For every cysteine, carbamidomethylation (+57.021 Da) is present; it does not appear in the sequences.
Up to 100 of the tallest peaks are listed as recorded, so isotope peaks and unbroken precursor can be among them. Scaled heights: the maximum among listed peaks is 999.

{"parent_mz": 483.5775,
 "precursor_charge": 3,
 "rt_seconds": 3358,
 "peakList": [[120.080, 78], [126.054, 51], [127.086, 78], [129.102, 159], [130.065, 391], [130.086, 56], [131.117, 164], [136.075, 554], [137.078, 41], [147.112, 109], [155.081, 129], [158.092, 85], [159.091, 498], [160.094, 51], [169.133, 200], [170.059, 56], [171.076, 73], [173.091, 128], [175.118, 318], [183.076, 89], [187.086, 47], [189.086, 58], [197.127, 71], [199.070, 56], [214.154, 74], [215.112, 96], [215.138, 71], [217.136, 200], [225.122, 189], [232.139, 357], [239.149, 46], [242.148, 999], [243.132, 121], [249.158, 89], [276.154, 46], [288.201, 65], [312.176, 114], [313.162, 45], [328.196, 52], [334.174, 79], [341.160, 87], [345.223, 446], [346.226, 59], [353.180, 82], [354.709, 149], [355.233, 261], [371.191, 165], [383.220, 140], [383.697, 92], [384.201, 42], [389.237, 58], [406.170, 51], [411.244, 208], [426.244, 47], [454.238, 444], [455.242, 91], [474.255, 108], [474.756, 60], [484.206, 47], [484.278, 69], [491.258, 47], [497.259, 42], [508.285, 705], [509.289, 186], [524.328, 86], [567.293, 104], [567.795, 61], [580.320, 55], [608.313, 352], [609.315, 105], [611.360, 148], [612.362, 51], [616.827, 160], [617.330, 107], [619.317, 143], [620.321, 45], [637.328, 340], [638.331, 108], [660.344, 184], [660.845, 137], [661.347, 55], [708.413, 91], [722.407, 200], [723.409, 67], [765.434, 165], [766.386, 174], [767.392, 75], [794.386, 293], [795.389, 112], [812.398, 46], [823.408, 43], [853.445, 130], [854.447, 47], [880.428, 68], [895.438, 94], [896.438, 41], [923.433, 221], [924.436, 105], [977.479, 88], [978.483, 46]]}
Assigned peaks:
175.118,y1
232.139,y2
345.223,y3
508.285,y4
637.328,y5
823.408,y6
880.428,y7
977.479,y8
567.293,y9(2+)
616.827,y10(2+)
660.344,y11(2+)
812.398,b7
158.092,y1-NH3
215.112,y2-NH3
328.196,y3-NH3
491.258,y4-NH3
619.317,y5-H2O
199.070,b2-H2O
454.238,b4-H2O
608.313,b6-H2O
794.386,b7-H2O
923.433,b8-H2O
189.086,a2
127.086,internal-PG-CO
155.081,internal-PG
334.174,internal-YLG
341.160,internal-PGW
497.259,internal-RPGW
136.075,Y immonium
159.091,W immonium
137.078,Y immonium iso1
160.094,W immonium iso1
346.226,y3 iso1
455.242,b4-H2O iso1
509.289,y4 iso1
567.795,y9(2+) iso1
609.315,b6-H2O iso1
617.330,y10(2+) iso1
620.321,y5-H2O iso1
638.331,y5 iso1
660.845,y11(2+) iso1
661.347,y11(2+) iso2
795.389,b7-H2O iso1
924.436,b8-H2O iso1
978.483,y8 iso1
Match: ESVRPGWEYLGR, probability 99%
Molecular formula: C65H97N19O19; Monoisotopic mass: 1447.7208 Da; Error: -7.0 ppm; Share of listed intensity explained: 53%; Bonds covered: 11 of 11; Protein: Protein-cysteine N-palmitoyltransferase HHAT-like protein (Hhatl, Q9D1G3)

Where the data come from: This one is from Mus musculus. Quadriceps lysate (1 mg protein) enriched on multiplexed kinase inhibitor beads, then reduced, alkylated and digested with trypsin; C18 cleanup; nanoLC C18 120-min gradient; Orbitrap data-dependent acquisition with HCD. Sample conditions: strain: C57BL/6J; material: quadriceps muscle; extract: multiplexed kinase inhibitor bead enrichment. The proteins had been digested by trypsin. Measured on Q Exactive HF (HCD).